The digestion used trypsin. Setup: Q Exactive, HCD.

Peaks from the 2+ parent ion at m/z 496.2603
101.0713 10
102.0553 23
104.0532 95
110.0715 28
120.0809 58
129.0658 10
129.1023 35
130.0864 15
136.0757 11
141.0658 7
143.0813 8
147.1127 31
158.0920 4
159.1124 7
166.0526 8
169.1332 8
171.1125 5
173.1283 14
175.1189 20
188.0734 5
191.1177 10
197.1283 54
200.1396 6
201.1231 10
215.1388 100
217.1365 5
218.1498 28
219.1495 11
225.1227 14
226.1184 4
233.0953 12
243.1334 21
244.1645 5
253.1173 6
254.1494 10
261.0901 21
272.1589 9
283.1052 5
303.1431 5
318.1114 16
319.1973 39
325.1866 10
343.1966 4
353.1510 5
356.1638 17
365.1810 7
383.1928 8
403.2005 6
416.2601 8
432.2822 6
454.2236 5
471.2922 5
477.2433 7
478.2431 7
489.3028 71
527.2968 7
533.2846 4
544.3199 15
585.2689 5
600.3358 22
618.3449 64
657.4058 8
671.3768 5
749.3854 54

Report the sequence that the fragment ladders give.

At charge 2+, a precursor m/z of 496.2603 gives a neutral mass of 990.506 Da.

Reading from the C-terminal end, the y series starts at water plus a proton (19.018):
y1 147.1127: +128.0949 = K
y2 218.1498: +71.0371 = A
y3 319.1973: +101.0475 = T
y4 432.2822: +113.0849 = L/I
y5 489.3028: +57.0206 = G
y6 618.3449: +129.0421 = E
y7 749.3854: +131.0405 = M
Subtract the last y ion from the whole peptide (MH+): 242.13 = a gap that could be E + L/I, or K + N

Result: [242.13 Da]MEGLTAK, incomplete where a mass is shown. Read L as L or I.

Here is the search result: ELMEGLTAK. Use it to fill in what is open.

242.13 Da is EL, whose residues add up to 242.127.
Its calculated mass is 990.506 Da, and the precursor gives 990.506.

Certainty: 99%
Marked peaks: a(1) at 102.0553 | imm M at 104.0532 | y(1)-H2O at 129.1023 | y(1)-NH3 at 130.0864 | y(1) at 147.1127 | internal GL at 171.1125 | y(2)-H2O at 200.1396 | y(2)-NH3 at 201.1231 | a(2) at 215.1388 | y(2) at 218.1498 | b(2)-H2O at 225.1227 | internal ME-CO at 233.0953 | b(2) at 243.1334 | internal GLT-H2O at 254.1494 | internal ME at 261.0901 | internal GLT at 272.1589 | internal MEG at 318.1114 | y(3) at 319.1973 | internal GLTA at 343.1966 | b(3)-H2O at 356.1638 | y(4) at 432.2822 | y(5)-H2O at 471.2922 | y(5) at 489.3028 | y(6)-H2O at 600.3358 | y(6) at 618.3449 | y(7) at 749.3854